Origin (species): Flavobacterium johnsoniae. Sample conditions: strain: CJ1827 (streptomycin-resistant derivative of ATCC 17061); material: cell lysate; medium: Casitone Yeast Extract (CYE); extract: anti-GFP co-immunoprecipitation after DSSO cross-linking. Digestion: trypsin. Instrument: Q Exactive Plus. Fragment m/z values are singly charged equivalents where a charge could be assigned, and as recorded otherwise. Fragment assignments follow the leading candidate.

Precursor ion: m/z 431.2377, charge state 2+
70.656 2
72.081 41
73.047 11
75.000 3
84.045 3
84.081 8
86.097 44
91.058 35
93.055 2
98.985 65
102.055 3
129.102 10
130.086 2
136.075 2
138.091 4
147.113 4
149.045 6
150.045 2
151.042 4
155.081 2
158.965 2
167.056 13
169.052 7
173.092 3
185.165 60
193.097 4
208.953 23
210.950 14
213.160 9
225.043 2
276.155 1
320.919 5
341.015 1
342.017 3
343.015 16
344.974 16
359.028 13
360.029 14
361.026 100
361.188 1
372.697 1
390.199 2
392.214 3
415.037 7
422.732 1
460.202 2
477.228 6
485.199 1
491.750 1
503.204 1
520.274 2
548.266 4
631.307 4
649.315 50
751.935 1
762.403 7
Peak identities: 147.113: y1 +K, 276.155: y2 +E, 390.199: y3 +N, 477.228: y4 +S, 548.266: y5 +A, 649.315: y6 +T, 762.403: y7 +I, 213.160: b2 +VI, 129.102: y1-18, 130.086: y1-17, 460.202: y4-17, 631.307: y6-18, 372.697: y7-18(2+), 185.165: a2, 72.081: imm. V, 84.045: imm. E-18, 84.081: imm. K-17, 86.097: imm. L/I, 102.055: imm. E
Peptide: VITASNEK
P(correct): 99%
Elemental formula: C36H64N10O14 | Matched intensity: 40% | Backbone bonds with an ion: 7 of 7 | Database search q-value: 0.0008 | Source protein: beta-galactosidase (Fjoh_2038, A5FIA3) | Residues: 291-298 | Taxon: Flavobacterium johnsoniae | Residues the ladder does not order: none